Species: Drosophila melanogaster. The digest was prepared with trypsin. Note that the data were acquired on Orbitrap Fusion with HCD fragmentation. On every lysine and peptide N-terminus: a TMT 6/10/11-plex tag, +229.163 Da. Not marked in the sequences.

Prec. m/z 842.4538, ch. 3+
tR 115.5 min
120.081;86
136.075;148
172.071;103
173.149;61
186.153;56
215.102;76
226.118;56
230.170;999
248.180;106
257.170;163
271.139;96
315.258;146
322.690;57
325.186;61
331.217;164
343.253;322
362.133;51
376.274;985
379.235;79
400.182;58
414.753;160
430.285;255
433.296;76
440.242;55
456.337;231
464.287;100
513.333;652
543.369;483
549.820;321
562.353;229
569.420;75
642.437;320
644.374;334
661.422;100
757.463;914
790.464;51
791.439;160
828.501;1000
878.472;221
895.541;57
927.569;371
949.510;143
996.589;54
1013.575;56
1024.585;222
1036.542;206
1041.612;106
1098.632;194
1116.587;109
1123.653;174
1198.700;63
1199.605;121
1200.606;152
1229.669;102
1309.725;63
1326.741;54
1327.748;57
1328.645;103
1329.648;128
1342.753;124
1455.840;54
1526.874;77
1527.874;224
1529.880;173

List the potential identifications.
TVLVDAVNGVEYSASFMHK
Estimated probability: 99%
Competing matches: none found

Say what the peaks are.
* 120.081 = Imm-F
* 136.075 = Imm-Y
* 172.071 = int(NG)
* 215.102 = int(VD)
* 230.170 = tag ion
* 257.170 = y2(2+)
* 271.139 = int(VNG)
* 322.690 = y3(2+)
* 331.217 = b1
* 376.274 = y1
* 400.182 = int(DAVN)
* 430.285 = b2
* 513.333 = y2
* 543.369 = b3
* 642.437 = b4
* 644.374 = y3
* 757.463 = b5
* 791.439 = y4
* 828.501 = b6
* 878.472 = y5
* 927.569 = b7
* 949.510 = y6
* 1024.585 = b8-NH3
* 1036.542 = y7
* 1041.612 = b8
* 1098.632 = b9
* 1199.605 = y8
* 1200.606 = y8 iso1
* 1309.725 = b11-NH3
* 1326.741 = b11
* 1327.748 = b11 iso1
* 1328.645 = y9
* 1329.648 = y9 iso1

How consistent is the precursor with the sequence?
Since the calculated m/z is 842.4540, the error works out to -0.2 ppm.

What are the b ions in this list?
b1, b2, b3, b4, b5, b6, b7, b8, b9 and b11.

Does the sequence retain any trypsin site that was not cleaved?
None present.